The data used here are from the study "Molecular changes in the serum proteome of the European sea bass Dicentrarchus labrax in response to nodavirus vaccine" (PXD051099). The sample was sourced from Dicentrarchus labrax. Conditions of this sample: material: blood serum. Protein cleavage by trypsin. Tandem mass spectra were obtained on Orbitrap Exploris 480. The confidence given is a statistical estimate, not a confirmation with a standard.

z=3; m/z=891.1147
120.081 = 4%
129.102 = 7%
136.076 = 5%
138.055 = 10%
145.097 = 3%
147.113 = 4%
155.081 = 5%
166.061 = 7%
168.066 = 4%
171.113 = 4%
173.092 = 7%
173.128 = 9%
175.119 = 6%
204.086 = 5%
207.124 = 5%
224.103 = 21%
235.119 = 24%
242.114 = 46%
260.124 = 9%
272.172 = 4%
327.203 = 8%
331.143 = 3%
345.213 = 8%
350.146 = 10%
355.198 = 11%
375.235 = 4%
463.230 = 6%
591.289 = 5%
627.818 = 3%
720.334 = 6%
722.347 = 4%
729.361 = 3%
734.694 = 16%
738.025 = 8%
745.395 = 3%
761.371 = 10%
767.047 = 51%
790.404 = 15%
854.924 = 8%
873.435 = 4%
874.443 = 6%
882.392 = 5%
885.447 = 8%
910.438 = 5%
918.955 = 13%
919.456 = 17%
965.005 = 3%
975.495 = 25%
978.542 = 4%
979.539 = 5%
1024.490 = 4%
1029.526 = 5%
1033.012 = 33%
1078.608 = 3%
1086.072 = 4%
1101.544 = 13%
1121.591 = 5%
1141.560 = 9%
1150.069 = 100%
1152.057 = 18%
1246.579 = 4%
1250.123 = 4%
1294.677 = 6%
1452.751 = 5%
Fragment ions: 175.119 y1 +R, 272.172 y2 +P, 745.395 y5 +WMR, 627.818 y9^2+, 790.404 y12^2+ +PVE, 854.924 y13^2+ +E, 918.955 y14^2+ +Q, 975.495 y15^2+ +I, 1033.012 y16^2+ +D, 1101.544 y17^2+ +H, 1150.069 y18^2+ +P, 1250.123 y20^2+ +SI, 173.092 b2 +AT, 260.124 b3 +S, 722.347 b7, 910.438 y14-17^2+, 1024.490 y16-17^2+, 1141.560 y18-17^2+, 155.081 b2-18, 242.114 b3-18, 355.198 b4-18, 145.097 a2, 207.124 internal-PH-28, 235.119 internal-PH, 350.146 internal-PHD, 463.230 internal-IPHD, 591.289 internal-PHDIQ, 720.334 internal-PHDIQE, 919.456 y14^2+ M+1
Sequence: ATSIPHDIQEPVEC[+57.0215]LHVWMRPR
Reliability: 0.99
Alternatives: n/a
Modified residues: carbamidomethylation on C14
Intensity explained: 60%
Backbone bonds with an ion: 13 of 21
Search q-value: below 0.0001
Stretches of unproven order: A1-T2, P11-E13, C14-V17, W18-R20